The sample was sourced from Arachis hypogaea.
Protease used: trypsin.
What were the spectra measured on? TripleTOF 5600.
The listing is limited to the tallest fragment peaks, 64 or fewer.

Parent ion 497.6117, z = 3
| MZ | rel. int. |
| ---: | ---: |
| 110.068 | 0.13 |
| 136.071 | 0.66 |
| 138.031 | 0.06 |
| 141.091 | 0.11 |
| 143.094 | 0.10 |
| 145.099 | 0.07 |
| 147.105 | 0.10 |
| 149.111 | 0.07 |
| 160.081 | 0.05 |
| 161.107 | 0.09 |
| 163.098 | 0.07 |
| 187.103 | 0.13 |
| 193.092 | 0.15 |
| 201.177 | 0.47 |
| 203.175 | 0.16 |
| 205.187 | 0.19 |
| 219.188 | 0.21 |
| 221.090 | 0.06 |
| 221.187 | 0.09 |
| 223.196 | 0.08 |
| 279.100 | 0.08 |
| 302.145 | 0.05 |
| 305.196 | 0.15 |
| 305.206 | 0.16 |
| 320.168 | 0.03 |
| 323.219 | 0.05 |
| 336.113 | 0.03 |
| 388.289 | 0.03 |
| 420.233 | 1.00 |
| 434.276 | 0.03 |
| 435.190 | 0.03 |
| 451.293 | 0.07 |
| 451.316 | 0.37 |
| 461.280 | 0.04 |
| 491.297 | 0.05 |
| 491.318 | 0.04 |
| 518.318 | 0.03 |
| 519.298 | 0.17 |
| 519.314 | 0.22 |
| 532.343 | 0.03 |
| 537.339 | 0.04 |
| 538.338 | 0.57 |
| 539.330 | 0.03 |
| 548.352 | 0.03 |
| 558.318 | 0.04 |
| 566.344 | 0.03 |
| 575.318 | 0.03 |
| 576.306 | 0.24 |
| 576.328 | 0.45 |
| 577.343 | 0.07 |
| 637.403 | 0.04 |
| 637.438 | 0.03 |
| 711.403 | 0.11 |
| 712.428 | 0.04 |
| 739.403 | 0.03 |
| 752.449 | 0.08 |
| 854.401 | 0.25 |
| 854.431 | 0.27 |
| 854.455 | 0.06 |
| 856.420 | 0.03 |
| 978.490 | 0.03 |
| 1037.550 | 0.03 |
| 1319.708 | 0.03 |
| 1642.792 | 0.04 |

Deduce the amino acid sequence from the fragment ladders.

The precursor appears at m/z 497.6117 with charge 3+; its neutral mass is 1489.813 Da.

The b-ion series, read from the N-terminus, with a start of 1.007 (one proton):
b1 420.233: +419.226 = D with the terminal +304.21
b2 519.314: +99.081 = V
b3 576.328: +57.014 = G
b4 739.403: +163.075 = Y
b5 854.431: +115.028 = D
Last b ion to MH+ minus water: 618.38 = possibly K(+304.21) + W (order not shown)

The steps fix (itraq8)-DVGYD{618.38}, where a mass stands for residues that they leave open.

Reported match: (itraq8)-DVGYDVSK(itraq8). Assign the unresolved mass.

618.38: VSK(itraq8), 618.401 by calculation
The whole peptide comes to 1489.824 Da, against 1489.813 measured.

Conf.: 95%
Fragment annotation: 451.316 -> y1; 752.449 -> y4; 420.233 -> b1; 519.314 -> b2; 576.328 -> b3; 739.403 -> b4; 854.431 -> b5; 558.318 -> b3-H2O; 491.318 -> a2; 711.403 -> a4; 435.190 -> internal VGYD